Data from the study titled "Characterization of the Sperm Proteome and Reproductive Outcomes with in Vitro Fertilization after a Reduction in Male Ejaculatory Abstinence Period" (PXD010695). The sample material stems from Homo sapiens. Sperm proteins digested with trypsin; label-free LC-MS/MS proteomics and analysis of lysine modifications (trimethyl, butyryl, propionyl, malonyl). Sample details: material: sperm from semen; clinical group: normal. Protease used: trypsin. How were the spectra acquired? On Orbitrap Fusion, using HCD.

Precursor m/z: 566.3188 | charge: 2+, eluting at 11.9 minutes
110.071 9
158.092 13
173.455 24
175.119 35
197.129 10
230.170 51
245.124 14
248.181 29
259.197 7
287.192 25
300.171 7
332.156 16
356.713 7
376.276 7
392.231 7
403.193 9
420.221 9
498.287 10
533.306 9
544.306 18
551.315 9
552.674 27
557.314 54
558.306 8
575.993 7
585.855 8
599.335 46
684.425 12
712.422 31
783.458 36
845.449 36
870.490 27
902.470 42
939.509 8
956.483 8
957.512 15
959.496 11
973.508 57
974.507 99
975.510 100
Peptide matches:
- [+229.1629]-GPNTIASSR (99%)
Formula: C44[13C]4H83N14[15N]O16
Calculated monoisotopic mass: 1130.6247 Da
Precursor mass error: -1.4 ppm
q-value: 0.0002
Protein: Protein SPATA31F1 (SPATA31F1, Q6ZU69)
Precursor neutral mass: 1130.623 Da
Stretches of unproven order: P2-N3
Annotation:
m/z 175.119: y1
m/z 420.221: y4
m/z 533.306: y5
m/z 845.449: y8
m/z 287.192: b1
m/z 498.287: b3
m/z 599.335: b4
m/z 712.422: b5
m/z 783.458: b6
m/z 870.490: b7
m/z 158.092: y1-NH3
m/z 245.124: y2-NH3
m/z 332.156: y3-NH3
m/z 403.193: y4-NH3
m/z 939.509: b8-H2O
m/z 259.197: a1
m/z 684.425: a5
m/z 557.314: prec-H2O^2+
m/z 230.170: whole tag